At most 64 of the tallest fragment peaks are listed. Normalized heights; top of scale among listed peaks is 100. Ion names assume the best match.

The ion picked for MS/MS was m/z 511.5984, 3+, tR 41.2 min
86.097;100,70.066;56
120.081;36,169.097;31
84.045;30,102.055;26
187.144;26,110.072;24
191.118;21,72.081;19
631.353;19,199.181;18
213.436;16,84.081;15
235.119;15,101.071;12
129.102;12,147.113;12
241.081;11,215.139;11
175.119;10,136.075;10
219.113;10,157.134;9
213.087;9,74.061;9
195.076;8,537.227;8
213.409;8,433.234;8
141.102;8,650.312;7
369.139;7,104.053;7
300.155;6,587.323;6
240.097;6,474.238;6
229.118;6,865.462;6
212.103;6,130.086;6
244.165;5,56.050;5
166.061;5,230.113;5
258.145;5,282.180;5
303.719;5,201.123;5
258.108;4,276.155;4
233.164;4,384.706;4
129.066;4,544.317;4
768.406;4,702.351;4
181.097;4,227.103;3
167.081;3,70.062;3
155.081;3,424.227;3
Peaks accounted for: 175.119 y1, 544.317 y5, 631.353 y6, 768.406 y7, 384.706 y7^2, 865.462 y8, 433.234 y8^2, 258.108 b2, 424.227 y8-H2O^2, 240.097 b2-H2O, 241.081 b2-NH3, 369.139 b3-H2O, 537.227 b5-H2O, 650.312 b6-H2O, 101.071 a1, 230.113 a2, 282.180 PAI internal, 70.066 Imm-P, 84.045 Imm-E-H2O, 86.097 Imm-L/I, 102.055 Imm-E, 110.072 Imm-H
Rank 1: QEEPAIPHSNALAR
Confidence in the match: probable
Modified residues: none; Chemical formula: C65H105N21O22; Matched intensity: 47%; Order not shown by the fragments: Q1-E2, E3-I6, N10-A13

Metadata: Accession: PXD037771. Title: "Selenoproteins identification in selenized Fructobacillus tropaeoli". The sample analysed here came from Fructobacillus tropaeoli. The study examines how the lactic acid bacterium Fructobacillus tropaeoli CRL 2034 makes selenoproteins. Cells were grown with 0 or 5 ppm selenium, and their cell-free extracts were separated by size-exclusion chromatography with selenium detection by ICP-MS. The main selenium peak was then digested and analysed by shotgun proteomics. Sample details: strain: CRL 2034; material: cell-free extract; medium: MRSf; time: 24 h growth; extract: size-exclusion chromatography selenium peak fraction, trypsin digest. Enzymatic digestion was performed using trypsin. Instrument: Q Exactive HF, HCD.